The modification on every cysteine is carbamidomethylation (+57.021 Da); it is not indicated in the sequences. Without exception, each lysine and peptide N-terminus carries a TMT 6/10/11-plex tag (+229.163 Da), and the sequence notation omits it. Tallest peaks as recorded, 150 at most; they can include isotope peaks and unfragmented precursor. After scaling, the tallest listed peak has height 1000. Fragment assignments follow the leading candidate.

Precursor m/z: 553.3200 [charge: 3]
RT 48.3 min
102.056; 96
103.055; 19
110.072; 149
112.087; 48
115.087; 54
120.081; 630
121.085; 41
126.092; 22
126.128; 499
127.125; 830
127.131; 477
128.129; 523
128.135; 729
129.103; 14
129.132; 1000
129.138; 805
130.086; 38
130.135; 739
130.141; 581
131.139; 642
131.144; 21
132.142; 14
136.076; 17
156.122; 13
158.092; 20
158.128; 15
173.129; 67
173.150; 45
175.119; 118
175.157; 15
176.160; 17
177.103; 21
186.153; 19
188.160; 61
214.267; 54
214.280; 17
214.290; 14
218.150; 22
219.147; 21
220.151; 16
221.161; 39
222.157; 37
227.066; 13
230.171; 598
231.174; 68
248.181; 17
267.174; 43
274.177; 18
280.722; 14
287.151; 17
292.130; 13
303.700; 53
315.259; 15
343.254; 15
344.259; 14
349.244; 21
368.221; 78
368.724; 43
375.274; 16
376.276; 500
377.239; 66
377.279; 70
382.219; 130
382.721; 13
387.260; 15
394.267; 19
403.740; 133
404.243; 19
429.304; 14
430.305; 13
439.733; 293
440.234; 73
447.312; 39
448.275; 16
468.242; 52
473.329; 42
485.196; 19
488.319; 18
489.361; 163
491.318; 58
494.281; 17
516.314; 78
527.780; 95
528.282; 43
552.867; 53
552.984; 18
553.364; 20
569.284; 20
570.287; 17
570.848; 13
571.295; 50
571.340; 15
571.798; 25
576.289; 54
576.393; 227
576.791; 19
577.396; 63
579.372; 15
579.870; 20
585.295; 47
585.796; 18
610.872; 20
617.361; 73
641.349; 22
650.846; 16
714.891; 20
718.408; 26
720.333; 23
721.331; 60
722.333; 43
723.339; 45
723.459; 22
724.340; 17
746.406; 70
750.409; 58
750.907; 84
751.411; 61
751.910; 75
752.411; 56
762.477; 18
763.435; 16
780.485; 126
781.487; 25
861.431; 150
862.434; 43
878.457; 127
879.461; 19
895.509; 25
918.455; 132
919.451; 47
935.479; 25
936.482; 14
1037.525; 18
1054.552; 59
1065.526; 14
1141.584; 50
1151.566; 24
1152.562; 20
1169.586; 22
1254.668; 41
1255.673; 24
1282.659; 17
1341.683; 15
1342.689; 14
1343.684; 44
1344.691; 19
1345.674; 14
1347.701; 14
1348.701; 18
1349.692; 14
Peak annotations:
102.056	Imm-E
112.087	Imm-R-NH3
120.081	Imm-F
121.085	Imm-F M+1
126.128	tag reporter
127.125	tag reporter
127.131	tag reporter
128.129	tag reporter
128.135	tag reporter
129.132	tag reporter
129.138	tag reporter
130.135	tag reporter
130.141	tag reporter
131.139	tag reporter
131.144	tag reporter
132.142	tag reporter M+1
230.171	tag ion
231.174	tag ion M+1
267.174	b2++
292.130	int. GFS
349.244	a1
376.276	y1
377.239	b1
377.279	y1 M+1
382.219	b4++
382.721	b4++ M+1
439.733	b5++
440.234	b5++ M+1
468.242	b6++
489.361	y2
516.314	b2-NH3
576.289	b8-H2O++
576.393	y3
576.791	b8-H2O++ M+1
577.396	y3 M+1
585.295	b8++
585.796	b8++ M+1
617.361	b3-NH3
641.349	y9++
723.459	y4
746.406	b4-NH3
762.477	y5-H2O
763.435	b4
780.485	y5
781.487	y5 M+1
861.431	b5-NH3
862.434	b5-NH3 M+1
878.457	b5
879.461	b5 M+1
895.509	y6
918.455	b6-NH3
919.451	b6-NH3 M+1
935.479	b6
936.482	b6 M+1
1065.526	b7-NH3
1141.584	a8
1151.566	b8-H2O
1152.562	b8-H2O M+1
1169.586	b8
1254.668	a9
1255.673	a9 M+1
1282.659	b9
Best candidate: FRTEDGFSLK - 99%
Modifications: only the fixed ones
Elemental formula: C70[13C]8H122N16[15N]2O21
Mass error: +8.5 ppm
Bond coverage: 8 of 9
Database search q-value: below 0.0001
Protein: Antithrombin-III (Serpinc1, P32261)
Position in protein: 356-365
Organism: Mus musculus
Stretches of unproven order: T3-E4

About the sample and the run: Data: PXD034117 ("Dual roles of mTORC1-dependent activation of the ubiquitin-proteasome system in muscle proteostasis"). Source organism: Mus musculus. Experimental condition: material: skeletal muscle. The protease here was trypsin. The spectra were recorded on Q Exactive HF.